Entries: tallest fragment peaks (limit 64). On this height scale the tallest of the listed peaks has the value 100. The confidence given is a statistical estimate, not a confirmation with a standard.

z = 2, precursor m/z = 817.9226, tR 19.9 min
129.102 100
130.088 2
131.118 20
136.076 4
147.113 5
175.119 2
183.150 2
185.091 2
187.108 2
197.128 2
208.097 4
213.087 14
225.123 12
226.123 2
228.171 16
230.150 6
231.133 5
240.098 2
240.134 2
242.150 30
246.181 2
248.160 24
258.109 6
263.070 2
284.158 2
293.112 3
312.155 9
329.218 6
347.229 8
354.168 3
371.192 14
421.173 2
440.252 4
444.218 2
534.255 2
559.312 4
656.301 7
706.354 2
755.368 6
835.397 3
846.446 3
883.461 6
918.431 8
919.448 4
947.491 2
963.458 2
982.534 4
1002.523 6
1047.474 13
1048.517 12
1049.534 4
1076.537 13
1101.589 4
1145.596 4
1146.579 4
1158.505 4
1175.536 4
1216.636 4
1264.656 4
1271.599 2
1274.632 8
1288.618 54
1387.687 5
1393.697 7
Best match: LQEYVGRTEPDVKT, probability 0.99
Elemental formula: C71H115N19O25; Calculated mass: 1633.8312 Da; Error: -0.3 ppm; Matched intensity: 53%; Bonds covered: 9 of 13; Observed mass: 1633.831 Da; Stretches of unproven order: L1-Q2, G6-R7, P10-D11, K13-T14
Marked peaks:
* 136.08 = imm. Y
* 185.09 = int. PD-CO
* 213.09 = int. PD
* 225.12 = b2-NH3
* 228.17 = int. VK
* 230.15 = y2-H2O
* 231.13 = y2-NH3
* 240.10 = int. QE-H2O
* 242.15 = b2
* 248.16 = y2
* 258.11 = int. QE
* 293.11 = int. EY
* 312.16 = int. PDV
* 329.22 = y3-H2O
* 347.23 = y3
* 354.17 = b3-NH3
* 371.19 = b3
* 421.17 = int. QEY
* 440.25 = int. PDVK
* 444.22 = int. GRTE
* 534.26 = b4
* 559.31 = y5
* 846.45 = b7
* 947.49 = b8
* 1002.52 = y9
* 1076.54 = b9
* 1101.59 = y10
* 1264.66 = y11
* 1271.60 = b11-NH3
* 1288.62 = b11
* 1387.69 = b12
* 1393.70 = y12

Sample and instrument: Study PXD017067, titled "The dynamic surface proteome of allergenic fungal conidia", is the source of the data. Sample details: organism: Alternaria alternata; material: resting conidia. The protease here was trypsin. Which instrument? Q Exactive.